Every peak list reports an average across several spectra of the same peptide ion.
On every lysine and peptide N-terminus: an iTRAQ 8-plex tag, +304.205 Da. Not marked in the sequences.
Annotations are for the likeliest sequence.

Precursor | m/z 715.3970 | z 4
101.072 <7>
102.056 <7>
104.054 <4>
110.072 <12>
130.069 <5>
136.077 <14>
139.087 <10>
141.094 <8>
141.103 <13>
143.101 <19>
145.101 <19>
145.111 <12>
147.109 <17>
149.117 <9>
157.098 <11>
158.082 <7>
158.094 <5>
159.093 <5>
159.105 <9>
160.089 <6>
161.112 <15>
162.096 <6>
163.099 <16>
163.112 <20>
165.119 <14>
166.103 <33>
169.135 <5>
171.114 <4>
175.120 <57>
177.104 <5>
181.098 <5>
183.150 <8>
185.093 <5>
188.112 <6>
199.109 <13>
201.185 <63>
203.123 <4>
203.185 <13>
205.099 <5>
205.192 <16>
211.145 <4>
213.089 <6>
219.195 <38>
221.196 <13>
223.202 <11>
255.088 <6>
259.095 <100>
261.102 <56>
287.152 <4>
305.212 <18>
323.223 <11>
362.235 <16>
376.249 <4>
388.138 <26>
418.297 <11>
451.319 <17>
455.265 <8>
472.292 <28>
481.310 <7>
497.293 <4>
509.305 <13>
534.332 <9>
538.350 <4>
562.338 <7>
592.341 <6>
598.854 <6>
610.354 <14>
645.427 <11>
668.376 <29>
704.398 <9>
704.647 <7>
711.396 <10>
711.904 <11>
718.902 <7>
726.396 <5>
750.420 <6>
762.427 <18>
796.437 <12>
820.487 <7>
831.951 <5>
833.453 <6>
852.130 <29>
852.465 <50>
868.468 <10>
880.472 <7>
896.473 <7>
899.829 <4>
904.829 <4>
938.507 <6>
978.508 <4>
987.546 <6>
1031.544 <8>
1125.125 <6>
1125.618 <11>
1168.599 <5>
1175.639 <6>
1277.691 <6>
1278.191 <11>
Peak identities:
m/z 175.12: y1 +R
m/z 472.29: y4 +PTV
m/z 534.33: y6(2+) +YK
m/z 598.85: y7(2+) +E
m/z 711.90: y9(2+) +PE
m/z 762.43: y10(2+) +T
m/z 868.47: y12(2+) +PD
m/z 1125.13: y16(2+)
m/z 750.42: y16(3+)
m/z 1175.64: y17(2+) +T
m/z 362.24: b1 +G
m/z 509.31: b2 +F
m/z 610.35: b3 +T
m/z 820.49: b5 +PL
m/z 562.34: b7(2+) +FR
m/z 668.38: b9(2+) +PD
m/z 718.90: b10(2+) +T
m/z 831.95: b12(2+) +PE
m/z 896.47: b13(2+) +E
m/z 796.44: b15(3+) +YK
m/z 158.09: y1-NH3
m/z 455.27: y4-NH3
m/z 592.34: b3-H2O
m/z 481.31: a2
m/z 726.40: internal PLFRPD
m/z 102.06: immonium E
m/z 136.08: immonium Y
m/z 305.21: intact tag
m/z 1125.62: y16(2+) M+1
Putative peptide: GFTPLFRPDTPEEYKPTVR
Probability: 99%
Formula: C118[13C]14H204N32[15N]2O36
Theoretical neutral mass: 2857.5588 Da
Intensity explained: 28%
Source protein: Glutathione S-transferase GstA (gstA, P0A9D2)

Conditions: Sample: Escherichia coli. Note that fragmentation was by HCD.